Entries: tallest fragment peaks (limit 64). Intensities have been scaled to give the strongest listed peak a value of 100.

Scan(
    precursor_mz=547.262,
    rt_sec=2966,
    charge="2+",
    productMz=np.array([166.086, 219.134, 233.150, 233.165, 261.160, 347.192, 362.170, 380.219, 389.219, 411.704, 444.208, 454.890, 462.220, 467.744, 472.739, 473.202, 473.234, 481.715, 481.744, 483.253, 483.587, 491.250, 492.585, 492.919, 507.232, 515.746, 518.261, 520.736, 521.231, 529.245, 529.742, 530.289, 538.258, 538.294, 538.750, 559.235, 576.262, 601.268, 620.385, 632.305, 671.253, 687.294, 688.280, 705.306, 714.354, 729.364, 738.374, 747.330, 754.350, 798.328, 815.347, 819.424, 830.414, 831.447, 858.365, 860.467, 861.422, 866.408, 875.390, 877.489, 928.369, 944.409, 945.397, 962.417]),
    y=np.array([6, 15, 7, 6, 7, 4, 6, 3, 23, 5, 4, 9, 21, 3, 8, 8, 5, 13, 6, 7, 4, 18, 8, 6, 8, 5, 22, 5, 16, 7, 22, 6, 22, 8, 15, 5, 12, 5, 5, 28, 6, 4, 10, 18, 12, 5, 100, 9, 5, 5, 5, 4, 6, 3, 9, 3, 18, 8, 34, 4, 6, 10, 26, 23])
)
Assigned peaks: b7 875.390; b5 632.305; b8-NH3 945.397; b8 962.417; b3 389.219; precursor-H2O²⁺ 538.258; b4 518.261; y4 462.220; y6 705.306; precursor-NH3²⁺ 538.750; y2 219.134; y5 576.262; y6-NH3 688.280; b8-H2O 944.409; b6 747.330; b7-NH3 858.365; b2 261.160; a2 233.165; y7-H2O 815.347; y5-NH3 559.235; y3 347.192; y6-H2O 687.294; y4-H2O 444.208
Candidate peptides:
  FLQENDQSL [very strong]
Modified residues: none; Molecular formula: C47H72N12O18; Calculated mass: 1092.5088 Da; Matched intensity: 46%; Cleavages seen: 7 of 8; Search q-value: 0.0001; Protein match: Nucleolar complex protein 2 homolog (NOC2L, Q9Y3T9); Species: Homo sapiens; Neutral mass: 1092.509 Da

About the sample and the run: This one is from Homo sapiens. Digestion enzyme: none used. MS2 fragmentation method: CID.